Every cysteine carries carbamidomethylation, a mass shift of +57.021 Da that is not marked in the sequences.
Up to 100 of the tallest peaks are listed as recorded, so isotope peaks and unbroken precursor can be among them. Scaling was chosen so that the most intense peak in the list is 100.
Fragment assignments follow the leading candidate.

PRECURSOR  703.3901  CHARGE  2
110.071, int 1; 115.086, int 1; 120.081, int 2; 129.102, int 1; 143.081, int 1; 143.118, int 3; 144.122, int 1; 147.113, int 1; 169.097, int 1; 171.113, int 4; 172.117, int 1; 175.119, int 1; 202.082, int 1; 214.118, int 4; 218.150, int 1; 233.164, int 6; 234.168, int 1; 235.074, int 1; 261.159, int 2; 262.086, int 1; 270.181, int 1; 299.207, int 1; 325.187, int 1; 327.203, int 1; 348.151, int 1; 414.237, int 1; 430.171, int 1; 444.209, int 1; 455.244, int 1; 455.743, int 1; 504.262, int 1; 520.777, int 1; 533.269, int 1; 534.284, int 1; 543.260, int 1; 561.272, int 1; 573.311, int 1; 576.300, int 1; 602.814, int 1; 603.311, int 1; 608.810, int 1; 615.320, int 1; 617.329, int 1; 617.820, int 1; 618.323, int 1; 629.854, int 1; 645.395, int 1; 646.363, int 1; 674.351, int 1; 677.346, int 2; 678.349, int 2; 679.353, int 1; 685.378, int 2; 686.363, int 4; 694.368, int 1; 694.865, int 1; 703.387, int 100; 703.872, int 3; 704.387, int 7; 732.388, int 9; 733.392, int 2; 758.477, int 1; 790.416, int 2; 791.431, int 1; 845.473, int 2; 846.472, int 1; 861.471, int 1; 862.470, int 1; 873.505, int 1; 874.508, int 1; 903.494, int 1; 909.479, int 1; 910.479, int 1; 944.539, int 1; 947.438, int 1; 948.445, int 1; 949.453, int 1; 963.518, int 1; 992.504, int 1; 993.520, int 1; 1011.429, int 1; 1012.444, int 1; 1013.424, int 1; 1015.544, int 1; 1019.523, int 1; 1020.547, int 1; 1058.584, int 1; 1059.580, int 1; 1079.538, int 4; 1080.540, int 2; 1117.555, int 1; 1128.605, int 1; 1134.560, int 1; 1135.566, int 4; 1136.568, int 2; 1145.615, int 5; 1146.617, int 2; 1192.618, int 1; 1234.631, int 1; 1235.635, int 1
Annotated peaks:
| m/z | ion |
|---|---|
| 147.113 | y1+ +K |
| 645.395 | y6+ |
| 758.477 | y7+ +I |
| 873.505 | y8+ +D |
| 944.539 | y9+ +A |
| 1058.584 | y10+ +N |
| 1145.615 | y11+ +S |
| 573.311 | y11++ |
| 629.854 | y12++ +I |
| 261.159 | b2+ +FI |
| 533.269 | b5+ +SNA |
| 947.438 | b9+ |
| 129.102 | y1-H2O+ |
| 233.164 | a2+ |
| 703.387 | precursor++ |
| 120.081 | imm(F) |
| 234.168 | a2+ isotope |
| 874.508 | y8+ isotope |
| 1059.580 | y10+ isotope |
| 1146.617 | y11+ isotope |
Peptide matches:
1. FISNADIGEIAKK (high)
Mods: none
Calculated monoisotopic mass: 1404.7613 Da
Precursor mass error: +3.1 ppm
Share of listed intensity explained: 56%
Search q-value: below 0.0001
Further peaks fit a co-eluting peptide: AAALSM[Oxidation]IPTSTGAAK, 2+, precursor 703.37. Ions: b2+ 143.081, b3+ 214.118, y2+ 218.150, b4+ 327.203, b5+ 414.237, y6+ 534.284, b6+ 561.272, b7+ 674.351, y8+ 732.388, y9+ 845.473, y10+ 992.504, y11+ 1079.538, b12+ 1117.555, y12+ 1192.618

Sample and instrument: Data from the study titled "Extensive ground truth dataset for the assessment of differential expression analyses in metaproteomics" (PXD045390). The protease here was trypsin. How were the spectra acquired? On Orbitrap Exploris 480, using HCD.